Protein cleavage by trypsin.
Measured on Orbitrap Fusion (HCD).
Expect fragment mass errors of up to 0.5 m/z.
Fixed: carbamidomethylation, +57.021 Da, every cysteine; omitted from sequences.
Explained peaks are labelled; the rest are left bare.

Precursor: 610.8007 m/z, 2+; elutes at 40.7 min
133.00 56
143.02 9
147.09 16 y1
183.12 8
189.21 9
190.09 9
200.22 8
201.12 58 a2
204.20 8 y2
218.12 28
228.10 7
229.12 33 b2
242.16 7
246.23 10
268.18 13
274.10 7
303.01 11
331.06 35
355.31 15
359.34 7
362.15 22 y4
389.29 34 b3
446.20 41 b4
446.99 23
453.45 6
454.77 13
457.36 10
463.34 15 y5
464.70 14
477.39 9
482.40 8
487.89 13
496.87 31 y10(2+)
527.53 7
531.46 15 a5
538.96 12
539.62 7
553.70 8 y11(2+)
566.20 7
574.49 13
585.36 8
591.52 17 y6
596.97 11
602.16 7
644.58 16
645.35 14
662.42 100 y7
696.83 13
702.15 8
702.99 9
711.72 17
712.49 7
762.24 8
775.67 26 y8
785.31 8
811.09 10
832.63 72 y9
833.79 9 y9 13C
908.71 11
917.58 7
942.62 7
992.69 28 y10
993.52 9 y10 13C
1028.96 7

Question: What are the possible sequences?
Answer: DLCGIAQTGTGK
ID confidence: 99%

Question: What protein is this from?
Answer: DEAD-box ATP-dependent RNA helicase RhpA (Mchl_2794, B7KPP7), residues 41 to 52.

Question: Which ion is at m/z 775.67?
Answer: m/z: 775.67 | Ion: y8 | Description: the last 8 residues (IAQTGTGK), charge 1+